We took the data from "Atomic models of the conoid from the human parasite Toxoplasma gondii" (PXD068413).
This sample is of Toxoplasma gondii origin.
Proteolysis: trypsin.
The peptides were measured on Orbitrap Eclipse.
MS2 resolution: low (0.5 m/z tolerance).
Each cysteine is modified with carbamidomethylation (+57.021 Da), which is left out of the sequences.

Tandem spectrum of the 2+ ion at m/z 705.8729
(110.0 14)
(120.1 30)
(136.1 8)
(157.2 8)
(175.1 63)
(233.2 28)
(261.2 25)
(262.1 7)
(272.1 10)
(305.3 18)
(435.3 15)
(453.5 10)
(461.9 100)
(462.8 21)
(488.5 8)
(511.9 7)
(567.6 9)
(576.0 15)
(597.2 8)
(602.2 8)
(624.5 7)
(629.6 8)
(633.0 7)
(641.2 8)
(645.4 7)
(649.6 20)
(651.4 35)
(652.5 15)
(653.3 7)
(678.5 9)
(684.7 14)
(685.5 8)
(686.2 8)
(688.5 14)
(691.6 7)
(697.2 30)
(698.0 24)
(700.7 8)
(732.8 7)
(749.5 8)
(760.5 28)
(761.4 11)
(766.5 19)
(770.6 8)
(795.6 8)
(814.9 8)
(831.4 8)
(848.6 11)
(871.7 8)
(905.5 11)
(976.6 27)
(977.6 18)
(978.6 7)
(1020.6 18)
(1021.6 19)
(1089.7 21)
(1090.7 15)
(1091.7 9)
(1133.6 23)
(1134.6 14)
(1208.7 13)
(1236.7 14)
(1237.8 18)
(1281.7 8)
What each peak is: 175.1 [y1], 435.3 [y3], 651.4 [y5], 766.5 [y6], 461.9 [y7 2+], 576.0 [y9 2+], 649.6 [y10 2+], 261.2 [b2], 645.4 [b5], 760.5 [b6], 976.6 [b8], 1089.7 [b9], 1236.7 [b10], 157.2 [y1-H2O], 305.3 [y2-NH3], 749.5 [y6-NH3], 905.5 [y7-NH3], 1020.6 [y8-NH3], 1133.6 [y9-NH3], 233.2 [a2], 1208.7 [a10], 697.2 [p-H2O 2+], 120.1 [immonium F], 652.5 [y5 isotope], 761.4 [b6 isotope], 977.6 [b8 isotope], 1090.7 [b9 isotope], 1134.6 [y9-NH3 isotope]
Likeliest peptide: IFLDRDSELFR, confident
Elemental formula: C64H99N17O19
Calculated mass: 1409.7303 Da
Mass error: +0.7 ppm
Matched intensity: 64%
Cleavages seen: 8 of 10
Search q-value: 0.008
Protein match: Kelch repeat and K+ channel tetramerisation domain containing protein (TGME49_262150, S8F4L7)
Position in protein: 486-496
Measured neutral mass: 1409.731 Da